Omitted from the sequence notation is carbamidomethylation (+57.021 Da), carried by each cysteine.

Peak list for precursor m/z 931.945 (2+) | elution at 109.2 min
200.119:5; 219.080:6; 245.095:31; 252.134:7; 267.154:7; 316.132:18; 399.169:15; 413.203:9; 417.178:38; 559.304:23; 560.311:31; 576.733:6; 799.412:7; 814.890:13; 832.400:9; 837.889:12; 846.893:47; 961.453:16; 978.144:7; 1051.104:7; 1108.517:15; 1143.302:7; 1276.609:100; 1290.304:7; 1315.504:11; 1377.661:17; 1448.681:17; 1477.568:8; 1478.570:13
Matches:
#1 GIPM[Oxidation]ATPAFEGAEEDAIK - 0.90
Modifications: oxidation on M4
Theoretical neutral mass: 1861.8768 Da
Bond coverage: 7 of 17
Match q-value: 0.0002
From protein: DNA-directed RNA polymerase subunit beta (rpoB, O67762)
Position in protein: 1289-1306
Protein's organism: Aquifex aeolicus
Assigned peaks:
| m/z | ion |
|---|---|
| 832.40 | y(8) |
| 961.45 | y(9) |
| 1108.52 | y(10) |
| 1276.61 | y(12) |
| 1377.66 | y(13) |
| 1448.68 | y(14) |
| 846.89 | y(16)++ |
| 814.89 | y(16)-CH4SO++ |
| 837.89 | y(16)-H2O++ |
| 219.08 | internal M[Oxidation]A |
| 245.10 | internal PM[Oxidation] |
| 316.13 | internal PM[Oxidation]A |
| 417.18 | internal PM[Oxidation]AT |

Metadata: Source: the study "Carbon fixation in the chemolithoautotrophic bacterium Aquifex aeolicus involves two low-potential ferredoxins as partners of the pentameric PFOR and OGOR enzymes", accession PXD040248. This one is from Aquifex aeolicus. Experimental condition: strain: VF5; material: cells; medium: SME mineral medium with thiosulfate under H2/CO2; time: late exponential phase; extract: total protein extract (5% SDS), S-Trap digestion. The digesting enzyme was trypsin. Fragment spectra were generated by HCD and measured on Q Exactive.